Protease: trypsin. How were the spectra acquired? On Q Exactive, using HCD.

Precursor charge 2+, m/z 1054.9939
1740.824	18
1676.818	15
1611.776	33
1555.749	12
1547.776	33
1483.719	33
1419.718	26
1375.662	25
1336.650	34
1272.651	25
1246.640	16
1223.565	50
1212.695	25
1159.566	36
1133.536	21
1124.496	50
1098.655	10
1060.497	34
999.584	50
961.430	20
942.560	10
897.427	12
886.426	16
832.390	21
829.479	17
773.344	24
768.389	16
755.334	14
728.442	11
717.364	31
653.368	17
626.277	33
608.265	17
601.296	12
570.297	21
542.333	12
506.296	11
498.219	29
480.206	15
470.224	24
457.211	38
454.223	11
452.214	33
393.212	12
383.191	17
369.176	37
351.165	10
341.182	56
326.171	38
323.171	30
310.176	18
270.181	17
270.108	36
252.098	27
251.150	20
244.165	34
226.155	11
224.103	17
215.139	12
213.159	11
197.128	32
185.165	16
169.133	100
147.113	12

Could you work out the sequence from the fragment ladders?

The precursor ion at m/z 1054.9939 carries charge 2+, so its neutral mass is 2107.973 Da.

y ions read from the C-terminal end; the starting point is water plus a proton (19.018):
y1 147.113: +128.095 = K
y2 310.176: +163.063 = Y
y3 457.211: +147.035 = M(+15.99)
y4 570.297: +113.086 = L/I
y5 717.364: +147.067 = F
y6 832.390: +115.026 = D
y7 961.430: +129.040 = E
y8 1124.496: +163.066 = Y
y9 1223.565: +99.069 = V
y10 1336.650: +113.085 = L/I
y11 1483.719: +147.069 = F
y? 1611.776: +128.057 = perhaps Q, or A + G (order unknown)
y? 1740.824: +129.048 = E
Mass difference, last y ion to MH+: 368.16 = an unresolved gap

Take a proton (1.007) as the start and read the b series from the N-terminus:
b? 270.108: +269.101 = an unresolved gap
b? 369.176: +99.068 = V
b? 498.219: +129.043 = E
b? 626.277: +128.058 = perhaps Q, or A + G (order unknown)
b? 773.344: +147.067 = F
b? 886.426: +113.082 = L/I

The steps fix [269.101]VE[128.058]FLVYEDFLM[Oxidation]YK, where a mass stands for residues that they leave open. Any L could be I.

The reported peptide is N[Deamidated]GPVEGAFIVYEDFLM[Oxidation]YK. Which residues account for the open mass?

N[Deamidated]GP weighs 269.101, for the gap of 269.101.
GA weighs 128.059, for the gap of 128.058.
The peptide's calculated mass is 2107.981 Da.

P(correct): 99%
Peak assignments: {"y1": 147.113, "int. PV-CO": 169.133, "int. IV-CO": 185.165, "int. PV": 197.128, "int. IV": 213.159, "b3-H2O": 252.098, "b3": 270.108, "y2": 310.176, "int. PVE": 326.171, "a4": 341.182, "b4-H2O": 351.165, "b4": 369.176, "int. GPVE": 383.191, "y3-CH4SO": 393.212, "y3": 457.211, "a5": 470.224, "b5-H2O": 480.206, "b5": 498.219, "y4-CH4SO": 506.296, "y4": 570.297, "int. PVEGAF": 601.296, "b7-H2O": 608.265, "b7": 626.277, "y5-CH4SO": 653.368, "y5": 717.364, "b8-H2O": 755.334, "y6-CH4SO": 768.389, "b8": 773.344, "y6": 832.390, "b9": 886.426, "y7": 961.430, "y8-CH4SO": 1060.497, "y8": 1124.496, "y9-CH4SO": 1159.566, "y9": 1223.565, "y10-CH4SO": 1272.651, "y10": 1336.650, "y11-CH4SO": 1419.718, "y11": 1483.719, "y13-CH4SO": 1547.776, "y13": 1611.776, "y14-CH4SO": 1676.818, "y14": 1740.824}